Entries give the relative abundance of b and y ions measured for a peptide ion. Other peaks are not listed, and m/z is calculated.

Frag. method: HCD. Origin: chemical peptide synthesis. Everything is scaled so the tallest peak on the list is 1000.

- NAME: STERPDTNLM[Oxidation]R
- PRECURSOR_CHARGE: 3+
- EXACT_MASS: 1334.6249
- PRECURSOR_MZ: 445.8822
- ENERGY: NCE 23
175.119 30 (y1)
189.087 190 (b2)
322.154 90 (y2)
394.183 30 (b7++)
431.708 60 (y7++)
435.238 120 (y3)
451.204 20 (b8++)
474.231 120 (b4)
507.746 30 (b9++)
509.759 90 (y8++)
549.281 100 (y4)
574.280 1000 (y9++)
624.804 280 (y10++)
650.329 60 (y5)
686.310 90 (b6)
787.358 60 (b7)
901.401 60 (b8)
END

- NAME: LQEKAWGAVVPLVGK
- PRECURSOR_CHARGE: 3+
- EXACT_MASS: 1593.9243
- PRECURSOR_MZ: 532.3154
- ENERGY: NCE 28
147.113 20 (y1)
204.134 120 (y2)
242.150 150 (b2)
257.173 190 (y5++)
303.203 160 (y3)
306.708 60 (y6++)
371.193 20 (b3)
378.706 20 (b6++)
407.216 30 (b7++)
416.287 50 (y4)
442.735 110 (b8++)
492.269 70 (b9++)
499.287 20 (b4)
513.340 1000 (y5)
541.803 20 (b10++)
570.325 30 (b5)
612.408 320 (y6)
612.877 40 (y12++)
677.398 200 (y13++)
711.476 150 (y7)
741.427 90 (y14++)
756.404 40 (b6)
782.513 50 (y8)
813.425 50 (b7)
839.535 140 (y9)
884.462 260 (b8)
983.531 180 (b9)
1025.614 40 (y10)
1082.599 20 (b10)
1096.651 30 (y11)
END

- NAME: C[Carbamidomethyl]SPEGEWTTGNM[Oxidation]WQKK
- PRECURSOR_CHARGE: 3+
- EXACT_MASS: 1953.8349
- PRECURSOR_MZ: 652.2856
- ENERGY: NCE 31
147.113 100 (y1)
248.070 380 (b2)
275.208 160 (y2)
345.123 20 (b3)
403.266 30 (y3)
454.226 40 (y7++)
504.750 50 (y8++)
555.274 90 (y9++)
589.346 60 (y4)
648.314 120 (y10++)
741.346 300 (y12++)
805.867 150 (y13++)
854.393 1000 (y14++)
897.909 80 (y15++)
907.445 190 (y7)
1008.493 160 (y8)
1109.541 170 (y9)
1295.620 70 (y10)
END

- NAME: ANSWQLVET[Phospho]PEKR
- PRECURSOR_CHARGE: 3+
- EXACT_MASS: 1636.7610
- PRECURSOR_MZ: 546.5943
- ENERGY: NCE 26
175.119 110 (y1)
186.087 500 (b2)
265.158 110 (y4++)
273.119 130 (b3)
303.214 200 (y2)
355.665 60 (y5++)
469.721 270 (y7++)
526.263 630 (y8++)
529.309 250 (y4)
590.292 240 (y9++)
683.332 570 (y10++)
710.323 140 (y5)
726.848 1000 (y11++)
783.869 170 (y12++)
839.366 140 (y6)
938.434 190 (y7)
1051.518 180 (y8)
END

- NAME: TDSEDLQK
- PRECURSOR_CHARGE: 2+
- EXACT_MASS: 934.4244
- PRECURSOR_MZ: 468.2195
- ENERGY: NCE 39
147.113 520 (y1)
217.082 1000 (b2)
275.171 390 (y2)
388.255 208 (y3)
503.282 403 (y4)
632.325 91 (y5)
719.357 532 (y6)
834.384 273 (y7)
END

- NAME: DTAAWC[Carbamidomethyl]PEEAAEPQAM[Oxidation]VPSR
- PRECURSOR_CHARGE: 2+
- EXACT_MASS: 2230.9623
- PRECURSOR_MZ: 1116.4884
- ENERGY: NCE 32
175.119 50 (y1)
217.082 40 (b2)
262.151 20 (y2)
288.119 270 (b3)
359.156 590 (b4)
359.204 500 (y3)
458.272 100 (y4)
545.235 260 (b5)
605.308 60 (y5)
676.345 90 (y6)
705.266 270 (b6)
764.359 90 (y14++)
804.403 20 (y7)
844.374 80 (y15++)
901.456 1000 (y8)
1030.499 250 (y9)
1101.536 210 (y10)
1131.441 40 (b10)
1172.573 200 (y11)
1301.615 70 (y12)
1527.711 480 (y14)
1687.741 60 (y15)
END

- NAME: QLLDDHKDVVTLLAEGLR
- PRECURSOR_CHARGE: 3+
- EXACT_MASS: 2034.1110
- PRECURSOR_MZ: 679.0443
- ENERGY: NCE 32
175.119 110 (y1)
242.150 160 (b2)
288.203 20 (y2)
329.698 20 (y6++)
345.224 250 (y3)
355.234 40 (b3)
474.267 240 (y4)
483.238 20 (b8++)
545.304 1000 (y5)
657.393 20 (y12++)
658.388 990 (y6)
689.372 40 (b12++)
722.347 40 (b6)
725.922 140 (y13++)
771.472 480 (y7)
783.436 40 (y14++)
840.949 70 (y15++)
872.520 830 (y8)
897.491 290 (y16++)
954.033 50 (y17++)
971.588 270 (y9)
1064.537 20 (b9)
1070.657 110 (y10)
1163.605 20 (b10)
1185.684 160 (y11)
1313.779 20 (y12)
END

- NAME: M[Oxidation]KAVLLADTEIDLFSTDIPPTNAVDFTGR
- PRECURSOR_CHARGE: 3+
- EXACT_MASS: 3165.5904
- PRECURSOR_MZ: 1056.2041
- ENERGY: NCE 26
175.119 82 (y1)
276.138 184 (b2)
333.188 41 (y3)
347.175 388 (b3)
446.243 143 (b4)
480.257 41 (y4)
539.270 41 (y10++)
559.327 41 (b5)
587.796 857 (y11++)
595.283 41 (y5)
658.842 122 (b12++)
672.411 82 (b6)
715.384 61 (b13++)
743.448 41 (b7)
788.918 41 (b14++)
940.471 143 (b17++)
1077.532 82 (y10)
1088.566 41 (b10)
1174.585 1000 (y11)
1201.650 82 (b11)
1287.669 82 (y12)
1316.677 41 (b12)
1402.696 61 (y13)
1429.761 61 (b13)
1993.020 41 (b18)
END

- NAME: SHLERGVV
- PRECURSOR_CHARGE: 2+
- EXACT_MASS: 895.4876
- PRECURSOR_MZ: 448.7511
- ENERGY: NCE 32
118.086 50 (y1)
225.098 600 (b2)
312.167 20 (b5++)
338.182 60 (b3)
340.677 50 (b6++)
390.212 60 (b7++)
405.235 330 (y7++)
430.277 60 (y4)
559.320 280 (y5)
672.404 1000 (y6)
680.347 30 (b6)
779.416 30 (b7)
809.463 20 (y7)
END

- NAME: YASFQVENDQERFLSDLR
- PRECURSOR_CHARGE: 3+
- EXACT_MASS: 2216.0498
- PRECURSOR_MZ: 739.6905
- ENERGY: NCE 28
175.119 40 (y1)
235.108 490 (b2)
288.203 690 (y2)
322.140 190 (b3)
453.761 20 (y7++)
469.208 10 (b4)
490.262 20 (y4)
582.312 110 (y9++)
597.267 50 (b5)
639.826 40 (y10++)
696.335 30 (b6)
696.847 170 (y11++)
750.414 10 (y6)
761.368 650 (y12++)
810.902 920 (y13++)
874.932 740 (y14++)
948.466 410 (y15++)
965.434 30 (b16++)
991.982 1000 (y16++)
1027.500 250 (y17++)
END